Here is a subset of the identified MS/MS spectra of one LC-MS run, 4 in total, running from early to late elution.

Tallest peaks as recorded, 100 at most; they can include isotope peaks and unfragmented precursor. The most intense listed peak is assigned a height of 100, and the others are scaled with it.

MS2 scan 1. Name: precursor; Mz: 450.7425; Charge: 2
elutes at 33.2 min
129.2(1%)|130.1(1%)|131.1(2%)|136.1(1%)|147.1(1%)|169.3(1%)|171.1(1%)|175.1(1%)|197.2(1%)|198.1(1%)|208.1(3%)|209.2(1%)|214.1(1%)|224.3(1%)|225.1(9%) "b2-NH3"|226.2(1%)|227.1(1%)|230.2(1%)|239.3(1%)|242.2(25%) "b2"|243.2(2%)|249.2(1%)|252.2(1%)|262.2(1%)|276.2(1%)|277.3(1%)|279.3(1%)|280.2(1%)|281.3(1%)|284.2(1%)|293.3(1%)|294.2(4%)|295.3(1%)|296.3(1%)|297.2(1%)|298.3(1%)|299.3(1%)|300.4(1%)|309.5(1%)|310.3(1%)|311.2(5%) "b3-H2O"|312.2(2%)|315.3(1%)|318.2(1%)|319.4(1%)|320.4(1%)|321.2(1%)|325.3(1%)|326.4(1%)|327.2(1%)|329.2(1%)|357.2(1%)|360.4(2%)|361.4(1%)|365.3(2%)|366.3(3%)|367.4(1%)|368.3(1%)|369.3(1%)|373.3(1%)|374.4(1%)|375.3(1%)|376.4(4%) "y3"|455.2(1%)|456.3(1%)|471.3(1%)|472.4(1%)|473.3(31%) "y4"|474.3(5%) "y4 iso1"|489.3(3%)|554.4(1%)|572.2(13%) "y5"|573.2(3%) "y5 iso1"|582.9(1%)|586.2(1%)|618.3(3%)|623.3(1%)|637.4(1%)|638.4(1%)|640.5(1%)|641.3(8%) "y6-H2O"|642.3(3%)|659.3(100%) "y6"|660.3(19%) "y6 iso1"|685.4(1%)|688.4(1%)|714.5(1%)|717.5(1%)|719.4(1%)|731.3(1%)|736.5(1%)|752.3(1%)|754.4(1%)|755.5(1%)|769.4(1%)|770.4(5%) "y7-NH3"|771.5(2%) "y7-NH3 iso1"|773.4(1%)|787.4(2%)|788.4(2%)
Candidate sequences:
* LQSVPNDK: high

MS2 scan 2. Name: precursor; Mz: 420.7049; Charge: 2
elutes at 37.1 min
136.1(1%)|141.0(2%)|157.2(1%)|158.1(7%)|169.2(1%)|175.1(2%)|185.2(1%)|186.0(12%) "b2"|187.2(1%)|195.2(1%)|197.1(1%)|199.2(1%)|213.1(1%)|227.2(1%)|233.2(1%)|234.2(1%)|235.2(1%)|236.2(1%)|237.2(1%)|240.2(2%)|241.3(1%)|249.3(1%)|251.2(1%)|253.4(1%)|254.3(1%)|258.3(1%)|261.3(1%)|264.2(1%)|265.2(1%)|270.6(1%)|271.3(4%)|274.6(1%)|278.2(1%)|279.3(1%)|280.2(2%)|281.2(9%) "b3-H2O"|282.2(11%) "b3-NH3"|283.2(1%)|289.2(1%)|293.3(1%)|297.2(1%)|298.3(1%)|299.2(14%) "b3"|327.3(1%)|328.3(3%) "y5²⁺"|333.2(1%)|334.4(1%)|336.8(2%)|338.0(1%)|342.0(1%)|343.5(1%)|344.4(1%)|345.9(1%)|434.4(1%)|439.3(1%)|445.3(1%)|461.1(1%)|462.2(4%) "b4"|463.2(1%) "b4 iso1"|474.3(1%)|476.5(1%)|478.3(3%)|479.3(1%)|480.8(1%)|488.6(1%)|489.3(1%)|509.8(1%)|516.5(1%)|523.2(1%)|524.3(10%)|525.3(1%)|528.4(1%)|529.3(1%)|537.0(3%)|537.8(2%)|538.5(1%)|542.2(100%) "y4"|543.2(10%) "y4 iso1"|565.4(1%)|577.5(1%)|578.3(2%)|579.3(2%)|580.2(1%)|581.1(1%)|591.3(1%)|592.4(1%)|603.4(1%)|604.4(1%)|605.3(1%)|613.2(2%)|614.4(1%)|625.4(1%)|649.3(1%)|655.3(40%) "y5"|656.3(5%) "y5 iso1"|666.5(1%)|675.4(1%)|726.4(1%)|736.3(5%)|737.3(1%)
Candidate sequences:
* NAIYGM[Oxidation]R: high

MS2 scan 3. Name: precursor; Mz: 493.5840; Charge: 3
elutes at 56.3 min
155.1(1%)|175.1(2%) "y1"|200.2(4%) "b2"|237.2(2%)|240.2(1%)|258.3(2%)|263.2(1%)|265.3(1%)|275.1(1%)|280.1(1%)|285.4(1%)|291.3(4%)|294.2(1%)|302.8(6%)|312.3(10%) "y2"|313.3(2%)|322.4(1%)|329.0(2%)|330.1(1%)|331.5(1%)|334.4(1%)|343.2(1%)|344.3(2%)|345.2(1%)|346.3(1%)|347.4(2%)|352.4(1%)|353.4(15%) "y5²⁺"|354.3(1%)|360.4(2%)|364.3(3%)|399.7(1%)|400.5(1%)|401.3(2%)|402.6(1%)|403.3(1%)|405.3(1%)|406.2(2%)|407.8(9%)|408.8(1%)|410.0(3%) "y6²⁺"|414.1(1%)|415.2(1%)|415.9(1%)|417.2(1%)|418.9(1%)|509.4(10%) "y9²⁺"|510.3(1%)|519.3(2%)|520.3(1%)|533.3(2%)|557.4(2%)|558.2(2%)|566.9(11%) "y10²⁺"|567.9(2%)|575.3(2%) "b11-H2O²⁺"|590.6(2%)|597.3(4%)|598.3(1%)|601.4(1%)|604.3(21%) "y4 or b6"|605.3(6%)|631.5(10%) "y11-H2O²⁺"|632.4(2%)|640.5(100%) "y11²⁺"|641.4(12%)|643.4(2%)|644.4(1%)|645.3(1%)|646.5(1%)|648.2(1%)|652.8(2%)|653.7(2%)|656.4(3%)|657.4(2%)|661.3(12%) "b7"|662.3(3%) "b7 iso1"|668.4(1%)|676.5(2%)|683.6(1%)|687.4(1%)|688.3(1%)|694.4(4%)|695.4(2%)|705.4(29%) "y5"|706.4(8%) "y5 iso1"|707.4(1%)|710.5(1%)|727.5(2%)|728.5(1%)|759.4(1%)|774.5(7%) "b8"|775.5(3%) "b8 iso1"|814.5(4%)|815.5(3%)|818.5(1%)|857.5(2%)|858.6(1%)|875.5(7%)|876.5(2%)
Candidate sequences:
* AKFDAAGITYEHR: high

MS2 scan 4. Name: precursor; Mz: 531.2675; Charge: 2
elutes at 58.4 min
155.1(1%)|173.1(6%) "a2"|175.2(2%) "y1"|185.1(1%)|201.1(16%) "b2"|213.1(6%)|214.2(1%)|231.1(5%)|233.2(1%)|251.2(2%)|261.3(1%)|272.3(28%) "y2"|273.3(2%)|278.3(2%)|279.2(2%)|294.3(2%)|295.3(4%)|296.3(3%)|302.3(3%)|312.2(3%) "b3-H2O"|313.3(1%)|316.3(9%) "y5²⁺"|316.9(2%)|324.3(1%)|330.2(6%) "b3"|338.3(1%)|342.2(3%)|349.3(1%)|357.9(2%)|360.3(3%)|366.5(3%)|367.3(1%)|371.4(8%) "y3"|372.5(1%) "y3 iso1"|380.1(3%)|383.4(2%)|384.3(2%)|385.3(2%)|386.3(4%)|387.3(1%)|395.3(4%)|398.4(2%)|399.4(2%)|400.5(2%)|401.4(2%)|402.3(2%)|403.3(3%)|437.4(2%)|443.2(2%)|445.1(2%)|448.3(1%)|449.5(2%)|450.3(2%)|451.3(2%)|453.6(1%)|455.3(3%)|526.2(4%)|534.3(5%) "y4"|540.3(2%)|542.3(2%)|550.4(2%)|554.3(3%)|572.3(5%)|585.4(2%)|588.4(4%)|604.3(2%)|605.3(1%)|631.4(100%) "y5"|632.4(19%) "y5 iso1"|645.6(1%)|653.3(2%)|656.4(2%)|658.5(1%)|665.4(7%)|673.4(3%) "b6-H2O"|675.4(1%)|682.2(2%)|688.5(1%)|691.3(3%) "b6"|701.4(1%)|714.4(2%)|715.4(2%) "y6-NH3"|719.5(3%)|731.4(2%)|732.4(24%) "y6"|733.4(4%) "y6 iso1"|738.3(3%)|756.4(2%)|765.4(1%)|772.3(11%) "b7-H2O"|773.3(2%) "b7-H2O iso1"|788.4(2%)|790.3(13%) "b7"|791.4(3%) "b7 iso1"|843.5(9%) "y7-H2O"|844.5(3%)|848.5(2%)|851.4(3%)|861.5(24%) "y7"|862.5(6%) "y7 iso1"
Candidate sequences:
* AEETPYVPR: high

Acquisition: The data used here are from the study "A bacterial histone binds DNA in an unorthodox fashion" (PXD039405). The sample: organism: Bdellovibrio bacteriovorus; material: cells; extract: sucrose gradient top fraction (soluble cytosolic proteins); method: LTQ Orbitrap Velos, CID, 120 min stepped gradient. The peptides come from proteins digested with trypsin. Method used for fragmentation: CID. Expect fragment mass errors of up to 0.5 m/z.